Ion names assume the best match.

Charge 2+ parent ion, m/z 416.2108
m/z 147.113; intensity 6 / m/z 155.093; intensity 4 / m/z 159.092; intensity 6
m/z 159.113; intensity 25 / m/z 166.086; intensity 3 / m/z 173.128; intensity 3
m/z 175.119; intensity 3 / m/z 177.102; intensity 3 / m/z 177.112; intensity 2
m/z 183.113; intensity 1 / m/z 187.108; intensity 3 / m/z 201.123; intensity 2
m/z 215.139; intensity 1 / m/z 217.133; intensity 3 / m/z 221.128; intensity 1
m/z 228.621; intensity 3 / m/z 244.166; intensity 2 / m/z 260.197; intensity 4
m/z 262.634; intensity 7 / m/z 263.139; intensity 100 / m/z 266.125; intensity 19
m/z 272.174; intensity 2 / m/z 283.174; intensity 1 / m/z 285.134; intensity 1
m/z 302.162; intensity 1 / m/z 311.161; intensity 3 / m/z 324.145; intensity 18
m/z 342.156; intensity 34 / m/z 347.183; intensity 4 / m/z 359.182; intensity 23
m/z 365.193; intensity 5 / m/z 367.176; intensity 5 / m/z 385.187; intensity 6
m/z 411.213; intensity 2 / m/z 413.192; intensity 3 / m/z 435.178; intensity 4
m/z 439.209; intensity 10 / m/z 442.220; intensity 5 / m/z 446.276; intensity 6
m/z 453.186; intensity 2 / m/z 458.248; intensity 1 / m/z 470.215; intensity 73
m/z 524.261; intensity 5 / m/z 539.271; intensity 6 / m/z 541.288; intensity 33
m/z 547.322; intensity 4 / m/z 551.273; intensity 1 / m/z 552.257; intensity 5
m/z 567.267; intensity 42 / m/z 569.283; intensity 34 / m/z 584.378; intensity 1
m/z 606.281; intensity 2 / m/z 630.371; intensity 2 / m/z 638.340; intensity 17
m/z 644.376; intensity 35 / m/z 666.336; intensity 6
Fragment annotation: 166.086 y1, 263.139 y2, 342.156 b3, 470.215 b4, 569.283 b5, 666.336 b6, 324.145 b3-H2O, 453.186 b4-NH3, 551.273 b5-H2O, 552.257 b5-NH3, 177.102 a2, 442.220 a4, 541.288 a5, 638.340 a6, 266.125 internal-HQ, 285.134 internal-FH, 365.193 internal-HQV, 413.192 internal-FHQ
Sequences that fit: {"GFHQVPF": "85%"}
Mods: none
Calculated mass: 830.4075 Da
Error: -0.6 ppm
Share of listed intensity explained: 60%
Source protein: Glutamine--tRNA ligase (Qars1, Q8BML9)
Species: Mus musculus
Specificity: one end was not made by the enzyme
Residues the ladder does not order: G1-H3

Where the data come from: Origin (species): Mus musculus. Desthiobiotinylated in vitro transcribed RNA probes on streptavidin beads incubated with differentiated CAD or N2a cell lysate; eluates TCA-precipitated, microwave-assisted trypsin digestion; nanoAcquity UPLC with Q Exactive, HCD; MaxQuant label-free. Sample details: material: RNA pull-down eluate from differentiated neuronal cell lysate; extract: desthiobiotinylated RNA affinity purification. The protein sample was treated with trypsin for digestion. MS instrument: Q Exactive HF. The software merged each recognised isotope cluster into one peak at charge 1.